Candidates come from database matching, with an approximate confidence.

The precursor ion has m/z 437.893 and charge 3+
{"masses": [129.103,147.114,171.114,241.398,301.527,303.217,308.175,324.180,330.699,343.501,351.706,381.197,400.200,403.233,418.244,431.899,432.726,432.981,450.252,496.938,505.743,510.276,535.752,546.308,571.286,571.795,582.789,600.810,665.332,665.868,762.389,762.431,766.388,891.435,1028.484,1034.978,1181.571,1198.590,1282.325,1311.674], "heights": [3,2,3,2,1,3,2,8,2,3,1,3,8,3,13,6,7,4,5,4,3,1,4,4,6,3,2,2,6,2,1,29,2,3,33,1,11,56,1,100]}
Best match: LGIHEDTQN[+0.9840]RK (probable, 95%)
Mods: deamidation on N9 | Molecular formula: C54H90N18O20 | Theoretical neutral mass: 1310.6579 Da | Intensity explained: 75% | Cleavages seen: 8 of 10 | Residues the ladder does not order: H4-D6
Fragment assignments:
- 147.11: y1 +K
- 303.22: y2 +R
- 418.24: y3 +N[+0.9840]
- 546.31: y4 +Q
- 324.18: y5++ +T
- 1028.48: y8 +HED
- 343.50: y8+++
- 571.29: y9++ +I
- 381.20: y9+++
- 1198.59: y10 +G
- 400.20: y10+++
- 171.11: b2 +LG
- 665.33: b6
- 129.10: y1-H2O
- 505.74: y8-H2O++
- 1181.57: y10-NH3
- 1311.67: parent
- 308.18: int. GIH

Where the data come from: Sample: Diplonema papillatum. Conditions of this sample: strain: ATCC 50162; material: cells; medium: ocean salt medium with 1% horse serum and 0.04% yeast extract; time: late exponential phase. Digested with trypsin. Instrument = LTQ Orbitrap Elite. Note that fragments of known charge are reported as if singly charged.